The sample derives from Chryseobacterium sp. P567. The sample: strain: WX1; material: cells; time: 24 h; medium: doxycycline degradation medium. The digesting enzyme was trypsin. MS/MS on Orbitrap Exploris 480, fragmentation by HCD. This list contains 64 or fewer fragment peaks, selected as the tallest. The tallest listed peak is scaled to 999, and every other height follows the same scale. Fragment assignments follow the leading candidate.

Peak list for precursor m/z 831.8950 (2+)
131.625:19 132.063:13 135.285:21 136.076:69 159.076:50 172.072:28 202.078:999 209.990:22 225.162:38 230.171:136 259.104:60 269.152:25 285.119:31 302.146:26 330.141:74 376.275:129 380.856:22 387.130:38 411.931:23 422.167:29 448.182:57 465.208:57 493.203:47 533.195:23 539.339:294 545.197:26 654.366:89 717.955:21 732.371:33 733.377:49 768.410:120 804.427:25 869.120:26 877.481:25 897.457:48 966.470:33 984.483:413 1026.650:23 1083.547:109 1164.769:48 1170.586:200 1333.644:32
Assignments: y1 376.28, y2 539.34, y3 654.37, y4 768.41, y5 897.46, y6 984.48, y7 1083.55, y8 1170.59, y9 1333.64, b2 159.08, b4 330.14, b5 493.20, y6-H2O 966.47, a4 302.15, a5 465.21, internal GN 172.07, internal SGN 259.10, internal SGNY 422.17, Y immonium 136.08, intact tag 230.17
Match: ASGNYSVSENDYK[+229.1629]
How sure: 99%
Mods: a TMT 6/10/11-plex tag on K13
Formula: C68[13C]4H108N17[15N]O27
Backbone bonds with an ion: 10 of 12
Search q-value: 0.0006
From protein: TonB-dependent receptor (EU348_04490, A0A411DJE1)
Neutral mass: 1661.775 Da
Residues the ladder does not order: A1-S2, G3-N4